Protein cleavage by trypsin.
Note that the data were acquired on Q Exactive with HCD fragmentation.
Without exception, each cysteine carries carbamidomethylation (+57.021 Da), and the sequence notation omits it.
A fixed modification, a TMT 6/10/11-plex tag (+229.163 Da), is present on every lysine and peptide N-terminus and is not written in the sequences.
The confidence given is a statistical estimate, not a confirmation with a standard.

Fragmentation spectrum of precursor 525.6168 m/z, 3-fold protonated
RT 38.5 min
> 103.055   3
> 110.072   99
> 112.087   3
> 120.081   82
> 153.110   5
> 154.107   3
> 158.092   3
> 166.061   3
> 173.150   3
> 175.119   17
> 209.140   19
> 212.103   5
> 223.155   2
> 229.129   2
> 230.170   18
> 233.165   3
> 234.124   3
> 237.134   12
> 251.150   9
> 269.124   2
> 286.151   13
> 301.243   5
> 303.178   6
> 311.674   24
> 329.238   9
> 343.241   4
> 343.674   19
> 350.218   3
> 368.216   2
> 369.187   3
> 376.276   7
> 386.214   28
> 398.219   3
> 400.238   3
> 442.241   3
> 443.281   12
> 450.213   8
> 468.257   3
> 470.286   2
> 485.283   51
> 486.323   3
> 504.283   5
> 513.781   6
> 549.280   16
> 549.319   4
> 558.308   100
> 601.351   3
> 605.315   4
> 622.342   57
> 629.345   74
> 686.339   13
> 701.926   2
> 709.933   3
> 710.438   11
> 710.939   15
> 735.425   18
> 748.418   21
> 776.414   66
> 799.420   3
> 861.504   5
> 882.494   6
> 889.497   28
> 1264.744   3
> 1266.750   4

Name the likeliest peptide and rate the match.
VNDAFLHVM[Oxidation]QR
Chance of being right: 0.99

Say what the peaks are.
175.119 y(1)
303.178 y(2)
450.213 y(3)
549.280 y(4)
686.339 y(5)
343.674 y(5)²⁺
799.420 y(6)
329.238 b(1)
443.281 b(2)
558.308 b(3)
629.345 b(4)
776.414 b(5)
889.497 b(6)
513.781 b(7)²⁺
158.092 y(1)-NH3
286.151 y(2)-NH3
386.214 y(3)-CH4SO
485.283 y(4)-CH4SO
622.342 y(5)-CH4SO
311.674 y(5)-CH4SO²⁺
735.425 y(6)-CH4SO
882.494 y(7)-CH4SO
301.243 a(1)
601.351 a(4)
748.418 a(5)
861.504 a(6)
504.283 parent-CH4SO³⁺
209.140 internal HV-CO
223.155 internal LH-CO
237.134 internal HV
251.150 internal LH
350.218 internal LHV
398.219 internal FLH
110.072 immonium H
112.087 immonium R-NH3
120.081 immonium F
230.170 cleaved tag

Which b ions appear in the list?
b1, b2, b3, b4, b5, b6 and b7.

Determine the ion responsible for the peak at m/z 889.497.
The signal at m/z 889.497 is annotated b(6): the first 6 residues (VNDAFL), charge 1+.

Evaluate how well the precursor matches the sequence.
Using the theoretical m/z of 525.6152, one obtains an error of +3.0 ppm.